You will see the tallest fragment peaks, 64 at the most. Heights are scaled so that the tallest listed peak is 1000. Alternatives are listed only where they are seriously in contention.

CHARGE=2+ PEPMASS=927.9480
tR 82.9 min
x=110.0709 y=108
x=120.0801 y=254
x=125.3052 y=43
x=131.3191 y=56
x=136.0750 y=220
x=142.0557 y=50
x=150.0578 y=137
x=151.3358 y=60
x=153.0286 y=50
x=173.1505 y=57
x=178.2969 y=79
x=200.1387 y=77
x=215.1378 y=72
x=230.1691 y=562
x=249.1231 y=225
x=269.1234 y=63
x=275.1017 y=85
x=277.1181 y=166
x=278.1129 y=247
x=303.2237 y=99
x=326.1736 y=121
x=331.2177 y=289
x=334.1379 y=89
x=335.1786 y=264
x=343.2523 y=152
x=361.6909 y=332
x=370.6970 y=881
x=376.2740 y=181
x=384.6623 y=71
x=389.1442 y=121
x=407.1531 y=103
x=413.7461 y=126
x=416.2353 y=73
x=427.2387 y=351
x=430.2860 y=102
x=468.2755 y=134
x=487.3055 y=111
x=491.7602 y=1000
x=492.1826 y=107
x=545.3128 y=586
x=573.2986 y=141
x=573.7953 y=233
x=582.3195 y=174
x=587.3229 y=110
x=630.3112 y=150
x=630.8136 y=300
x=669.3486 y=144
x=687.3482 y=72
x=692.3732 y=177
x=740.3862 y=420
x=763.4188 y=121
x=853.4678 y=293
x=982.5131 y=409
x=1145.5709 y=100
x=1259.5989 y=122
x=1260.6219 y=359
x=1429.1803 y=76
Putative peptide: [+229.1629]-THNSALEYNIFEGM [99%]
PTMs: a TMT 6/10/11-plex tag on the N-terminus; Calculated monoisotopic mass: 1853.8821 Da; Cleavages seen: 10 of 13; From protein: Dihydropyrimidinase-related protein 2 (Dpysl2, O08553); Precursor neutral mass: 1853.881 Da; Cleavage: one end was not made by the enzyme
Assigned peaks:
491.76: b7^2
230.17: tag ion
740.39: b5
982.51: b7
853.47: b6
331.22: b1
120.08: imm(F)
136.08: imm(Y)
582.32: b3
630.31: b9^2
669.35: b4
573.30: b8^2
150.06: y1
468.28: b2
389.14: EYN-18 internal
110.07: imm(H)
407.15: EYN internal
1145.57: b8
303.22: a1
334.14: FEG internal

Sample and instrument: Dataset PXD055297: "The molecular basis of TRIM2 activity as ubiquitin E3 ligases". Species listed for the study: Homo sapiens and Mus musculus. Conditions of this sample: method: TMT isobaric labelling, high pH reversed-phase fractionation, nanoLC-MS/MS DDA; fraction: fraction 11. Digest: trypsin. These are HCD spectra.